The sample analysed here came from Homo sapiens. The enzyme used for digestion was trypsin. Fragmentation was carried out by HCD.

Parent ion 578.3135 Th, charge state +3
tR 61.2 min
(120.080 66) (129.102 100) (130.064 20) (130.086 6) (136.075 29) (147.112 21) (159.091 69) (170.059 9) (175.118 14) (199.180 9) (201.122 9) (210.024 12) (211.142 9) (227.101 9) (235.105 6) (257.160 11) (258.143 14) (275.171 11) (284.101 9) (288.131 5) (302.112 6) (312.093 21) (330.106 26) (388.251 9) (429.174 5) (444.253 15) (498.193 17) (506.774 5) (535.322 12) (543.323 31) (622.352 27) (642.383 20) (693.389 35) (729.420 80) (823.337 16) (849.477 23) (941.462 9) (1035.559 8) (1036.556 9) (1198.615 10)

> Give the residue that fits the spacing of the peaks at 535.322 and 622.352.
Gap 87.030: serine (S), residue mass 87.032.

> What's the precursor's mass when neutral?
Applying (m/z − 1.00728) × 3 yields 1731.919 Da.

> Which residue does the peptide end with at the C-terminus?
K, that is, lysine.

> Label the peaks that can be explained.
y(1) +K = 147.112, y(2) +Q = 275.171, y(3) +L = 388.251, y(4) +F = 535.322, y(5) +S = 622.352, y(6) +A = 693.389, y(8) +GV = 849.477, y(9) +W = 1035.559, b(7) = 941.462, b(10) +VAS = 1198.615, y(1)-H2O = 129.102, y(1)-NH3 = 130.086, y(2)-H2O = 257.160, y(2)-NH3 = 258.143, internal SF = 235.105, immonium F = 120.080, immonium Y = 136.075, immonium W = 159.091, y(9) 13C = 1036.556

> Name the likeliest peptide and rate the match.
1) FKMKYWGVASFLQK (secure)